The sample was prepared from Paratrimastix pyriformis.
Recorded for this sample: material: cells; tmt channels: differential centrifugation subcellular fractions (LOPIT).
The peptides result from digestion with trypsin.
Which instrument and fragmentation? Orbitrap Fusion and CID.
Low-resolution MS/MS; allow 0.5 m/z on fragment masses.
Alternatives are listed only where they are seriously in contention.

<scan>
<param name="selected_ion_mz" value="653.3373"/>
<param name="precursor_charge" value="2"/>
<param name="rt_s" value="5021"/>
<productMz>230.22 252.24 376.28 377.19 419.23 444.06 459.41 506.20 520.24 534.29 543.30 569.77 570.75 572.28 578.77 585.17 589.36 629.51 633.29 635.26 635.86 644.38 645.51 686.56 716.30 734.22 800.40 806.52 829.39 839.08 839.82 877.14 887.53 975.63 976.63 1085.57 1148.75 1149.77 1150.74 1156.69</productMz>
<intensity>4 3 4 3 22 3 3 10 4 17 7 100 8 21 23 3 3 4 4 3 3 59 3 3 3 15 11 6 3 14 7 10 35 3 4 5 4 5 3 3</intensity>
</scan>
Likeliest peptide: [TMT6plex]-ASAIGGNSPTAM (99%)
PTMs: a TMT 6/10/11-plex tag on the N-terminus
Theoretical neutral mass: 1304.6597 Da
Error: +0.2 ppm
Backbone bonds with an ion: 8 of 11
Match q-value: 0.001
Source protein: Proteasome subunit alpha type (PAPYR_10613, A0ABQ8UAK2)
Protein positions: 160-171
Species: Paratrimastix pyriformis
Precursor neutral mass: 1304.660 Da
Annotation: y4 (419.23); b3 (459.41); y5 (506.20); b4 (572.28); b5 (629.51); precursor-H2O 2+ (644.38); b6 (686.56); y8-H2O (716.30); y8 (734.22); b7 (800.40); y9-H2O (829.39); b8 (887.53); b10 (1085.57); b11 (1156.69)